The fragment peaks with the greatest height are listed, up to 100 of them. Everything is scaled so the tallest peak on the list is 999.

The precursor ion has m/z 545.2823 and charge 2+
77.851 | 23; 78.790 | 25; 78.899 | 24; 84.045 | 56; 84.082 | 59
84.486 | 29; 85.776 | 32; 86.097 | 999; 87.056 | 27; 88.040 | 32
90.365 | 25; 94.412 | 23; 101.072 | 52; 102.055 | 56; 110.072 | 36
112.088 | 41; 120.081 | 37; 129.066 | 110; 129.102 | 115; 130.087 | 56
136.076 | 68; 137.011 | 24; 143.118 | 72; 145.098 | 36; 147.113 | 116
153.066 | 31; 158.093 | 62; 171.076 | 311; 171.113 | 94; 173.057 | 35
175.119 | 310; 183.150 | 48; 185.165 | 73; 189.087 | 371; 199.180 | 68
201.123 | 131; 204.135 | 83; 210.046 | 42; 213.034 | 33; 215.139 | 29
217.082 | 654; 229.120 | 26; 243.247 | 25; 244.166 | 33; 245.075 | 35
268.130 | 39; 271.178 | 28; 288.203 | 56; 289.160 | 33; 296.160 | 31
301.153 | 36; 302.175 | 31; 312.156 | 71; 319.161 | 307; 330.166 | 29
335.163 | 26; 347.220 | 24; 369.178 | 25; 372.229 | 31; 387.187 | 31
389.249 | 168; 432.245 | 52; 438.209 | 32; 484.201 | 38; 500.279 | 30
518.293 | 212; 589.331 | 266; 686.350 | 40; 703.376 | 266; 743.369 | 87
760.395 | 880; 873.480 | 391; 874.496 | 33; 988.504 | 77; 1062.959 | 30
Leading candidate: TDLGNAETIR - firm, 99%
Modifications: none; Chemical formula: C44H76N14O18; Calculated monoisotopic mass: 1088.5462 Da; Bond coverage: 9 of 9; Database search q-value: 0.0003; Protein match: UDP-glucuronosyltransferase (ugt-22, Q9U3Q6); Species: Caenorhabditis elegans; Observed mass: 1088.550 Da; Order not shown by the fragments: none
Peak labels:
84.045 → imm. E-H2O
86.097 → imm. L/I
87.056 → imm. N
88.040 → imm. D
102.055 → imm. E
112.088 → imm. R-NH3
143.118 → internal-LG-CO
158.093 → y1-NH3
171.113 → internal-LG
175.119 → y1
189.087 → a2
201.123 → internal-DL-CO
215.139 → internal-TI
217.082 → b2
229.120 → internal-DL
271.178 → y2-NH3
288.203 → y2
302.175 → a3
312.156 → b3-H2O
330.166 → b3
369.178 → b4-H2O
372.229 → y3-NH3
387.187 → b4
389.249 → y3
484.201 → b5-NH3
500.279 → y4-H2O
518.293 → y4
589.331 → y5
686.350 → y6-NH3
703.376 → y6
743.369 → y7-NH3
760.395 → y7
873.480 → y8
988.504 → y9

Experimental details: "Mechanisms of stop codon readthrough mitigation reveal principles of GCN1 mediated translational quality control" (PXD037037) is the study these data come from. Species in the dataset: Caenorhabditis elegans and Homo sapiens. Proteolytic enzyme: trypsin. Mass spectrometer Q Exactive HF, fragmentation HCD.